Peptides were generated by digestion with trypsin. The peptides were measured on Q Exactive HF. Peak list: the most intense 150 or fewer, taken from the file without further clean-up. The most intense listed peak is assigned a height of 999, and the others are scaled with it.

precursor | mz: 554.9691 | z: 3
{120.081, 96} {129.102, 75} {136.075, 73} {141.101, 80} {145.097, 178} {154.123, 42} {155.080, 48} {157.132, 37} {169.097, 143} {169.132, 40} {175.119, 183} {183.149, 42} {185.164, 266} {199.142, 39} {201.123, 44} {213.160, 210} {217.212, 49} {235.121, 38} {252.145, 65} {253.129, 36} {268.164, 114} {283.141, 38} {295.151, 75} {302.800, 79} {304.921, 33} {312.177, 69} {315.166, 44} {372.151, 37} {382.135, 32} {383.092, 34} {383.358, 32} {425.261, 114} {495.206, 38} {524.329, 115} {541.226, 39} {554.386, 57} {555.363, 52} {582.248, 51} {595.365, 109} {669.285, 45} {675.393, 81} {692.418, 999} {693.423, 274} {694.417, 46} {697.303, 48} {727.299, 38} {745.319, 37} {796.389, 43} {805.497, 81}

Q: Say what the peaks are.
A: 175.12 [y1 +R], 312.18 [y2 +H], 425.26 [y3 +I], 524.33 [y4 +V], 595.37 [y5 +A], 692.42 [y6 +P], 805.50 [y7 +L], 295.15 [y2-NH3], 675.39 [y6-NH3], 155.08 [b2-H2O], 283.14 [b3-H2O], 727.30 [b8-H2O], 145.10 [a2], 141.10 [PA-CO internal], 169.10 [PA internal], 185.16 [VI-CO internal], 213.16 [VI internal], 268.16 [PAV internal], 315.17 [SNL internal], 372.15 [QGAD internal], 693.42 [y6 M+1]

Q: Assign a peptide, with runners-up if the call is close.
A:
* TAQGADSNLLPAVIHR (99%)

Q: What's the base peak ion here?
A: The signal at m/z 692.418 corresponds to y6, namely the last 6 residues (PAVIHR), charge 1+.

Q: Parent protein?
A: aspartyl aminopeptidase (IFM53868_08601, A0ABQ1B972, Aspergillus udagawae), residues 312 to 327; it is shared, with other genes numbering 4.

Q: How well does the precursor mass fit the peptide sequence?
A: The m/z should be 554.9689 in theory, so the error is +0.3 ppm.